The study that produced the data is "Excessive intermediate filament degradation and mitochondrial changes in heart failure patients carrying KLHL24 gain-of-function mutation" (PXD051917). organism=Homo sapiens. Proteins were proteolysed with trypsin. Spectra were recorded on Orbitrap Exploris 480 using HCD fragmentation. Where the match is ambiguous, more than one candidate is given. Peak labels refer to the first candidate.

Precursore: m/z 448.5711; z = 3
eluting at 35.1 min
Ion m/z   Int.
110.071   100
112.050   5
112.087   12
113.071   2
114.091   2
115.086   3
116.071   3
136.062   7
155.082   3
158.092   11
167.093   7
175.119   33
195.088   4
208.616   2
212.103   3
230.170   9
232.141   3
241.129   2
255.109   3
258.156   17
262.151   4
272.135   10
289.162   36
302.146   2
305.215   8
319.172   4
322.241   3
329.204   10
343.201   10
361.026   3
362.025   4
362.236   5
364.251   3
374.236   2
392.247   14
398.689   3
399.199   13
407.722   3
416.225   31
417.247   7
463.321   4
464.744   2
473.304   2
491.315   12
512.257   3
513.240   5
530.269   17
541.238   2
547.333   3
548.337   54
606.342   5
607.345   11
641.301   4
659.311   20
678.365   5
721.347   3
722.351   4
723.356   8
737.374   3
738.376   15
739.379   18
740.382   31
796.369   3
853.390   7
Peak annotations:
y1 +R	175.119
y2 +S	262.151
y3 +G	319.172
y4 +P	416.225
y4^2	208.616
y5 +N	530.269
y6 +E	659.311
y7 +H	796.369
y7^2	398.689
y8 +G	853.390
b1 +[+304.2071]-S	392.247
b2 +V	491.315
b3 +G	548.337
b4^2 +H	343.201
b5^2 +E	407.722
b6^2 +N	464.744
y1-17	158.092
y3-17	302.146
y4-17	399.199
y5-18	512.257
y5-17	513.240
y6-18	641.301
b2-18	473.304
a1	364.251
a2	463.321
PG internal	155.082
GH-28 internal	167.093
GH internal	195.088
NP internal	212.103
imm(H)	110.071
imm(R-17)	112.087
cleaved tag	305.215
Candidate sequences: {"[+304.2071]-SVGHENPGSR": "firm, 99%"}
Calculated monoisotopic mass: 1342.6914 Da
Explained intensity: 62%
Cleavages seen: 9 of 9
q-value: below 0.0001
Protein match: Myeloid leukemia factor 1 (MLF1, P58340)
Position in protein: 220-229
Species: Homo sapiens
Neutral mass: 1342.691 Da
Residues whose order the peaks leave open: none